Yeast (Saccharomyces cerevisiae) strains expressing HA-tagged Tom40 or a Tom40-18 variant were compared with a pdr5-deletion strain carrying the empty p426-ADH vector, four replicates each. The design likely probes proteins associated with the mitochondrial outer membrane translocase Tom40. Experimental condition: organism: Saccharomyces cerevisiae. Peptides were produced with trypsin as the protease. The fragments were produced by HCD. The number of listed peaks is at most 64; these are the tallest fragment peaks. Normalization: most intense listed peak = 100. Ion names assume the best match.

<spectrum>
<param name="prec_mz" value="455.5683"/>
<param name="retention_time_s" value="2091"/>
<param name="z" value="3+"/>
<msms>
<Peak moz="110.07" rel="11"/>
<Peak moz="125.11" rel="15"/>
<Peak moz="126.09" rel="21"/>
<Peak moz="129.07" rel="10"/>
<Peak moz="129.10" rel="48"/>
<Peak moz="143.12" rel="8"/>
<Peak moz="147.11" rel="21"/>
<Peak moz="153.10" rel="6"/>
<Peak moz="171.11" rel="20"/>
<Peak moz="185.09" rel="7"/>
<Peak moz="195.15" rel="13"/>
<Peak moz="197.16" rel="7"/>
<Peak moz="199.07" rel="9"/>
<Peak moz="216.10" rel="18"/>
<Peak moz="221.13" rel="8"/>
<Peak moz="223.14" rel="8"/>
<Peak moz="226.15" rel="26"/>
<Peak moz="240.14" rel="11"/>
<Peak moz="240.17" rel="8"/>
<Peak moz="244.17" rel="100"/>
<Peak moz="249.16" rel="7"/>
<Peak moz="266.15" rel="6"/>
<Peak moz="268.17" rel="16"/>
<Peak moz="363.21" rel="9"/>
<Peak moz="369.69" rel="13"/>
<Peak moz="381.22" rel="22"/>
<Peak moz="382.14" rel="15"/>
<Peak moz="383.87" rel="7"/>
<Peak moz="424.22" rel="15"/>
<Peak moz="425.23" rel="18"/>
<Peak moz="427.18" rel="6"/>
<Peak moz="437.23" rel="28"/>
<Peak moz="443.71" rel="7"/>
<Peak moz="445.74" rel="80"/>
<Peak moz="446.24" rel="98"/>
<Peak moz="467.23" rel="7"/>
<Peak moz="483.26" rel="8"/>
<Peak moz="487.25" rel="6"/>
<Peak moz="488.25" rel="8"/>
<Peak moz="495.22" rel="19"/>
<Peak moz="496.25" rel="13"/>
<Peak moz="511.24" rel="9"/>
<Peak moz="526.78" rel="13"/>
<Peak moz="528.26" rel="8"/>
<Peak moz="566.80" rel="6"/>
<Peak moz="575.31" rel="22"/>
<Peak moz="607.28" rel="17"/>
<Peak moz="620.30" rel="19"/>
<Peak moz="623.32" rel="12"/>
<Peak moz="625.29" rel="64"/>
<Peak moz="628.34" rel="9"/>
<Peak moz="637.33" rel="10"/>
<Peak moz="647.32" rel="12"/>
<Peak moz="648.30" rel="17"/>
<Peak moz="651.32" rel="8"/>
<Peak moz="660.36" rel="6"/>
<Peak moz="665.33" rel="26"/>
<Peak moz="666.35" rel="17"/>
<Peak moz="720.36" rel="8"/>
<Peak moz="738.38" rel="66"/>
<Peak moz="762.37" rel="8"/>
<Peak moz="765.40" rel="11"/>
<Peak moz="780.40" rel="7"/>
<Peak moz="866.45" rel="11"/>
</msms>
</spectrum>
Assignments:
- 129.10: y1-H2O
- 575.31: y11^2
- 147.11: y1
- 216.10: b2
- 526.78: y10^2
- 623.32: y12-H2O^2
- 866.45: y8
- 110.07: Imm-H
- 765.40: y7
- 628.34: y6
- 199.07: b2-NH3
- 483.26: y9^2
- 383.87: y11^3
Interpretation: TNPSVTHGHTSVK (fairly confident)
Modifications: none; Chemical formula: C57H93N19O20; Theoretical neutral mass: 1363.6844 Da; Share of listed intensity explained: 17%; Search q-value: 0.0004; Precursor neutral mass: 1363.683 Da; Order not fixed by the main ion series: T1-N2, G8-V12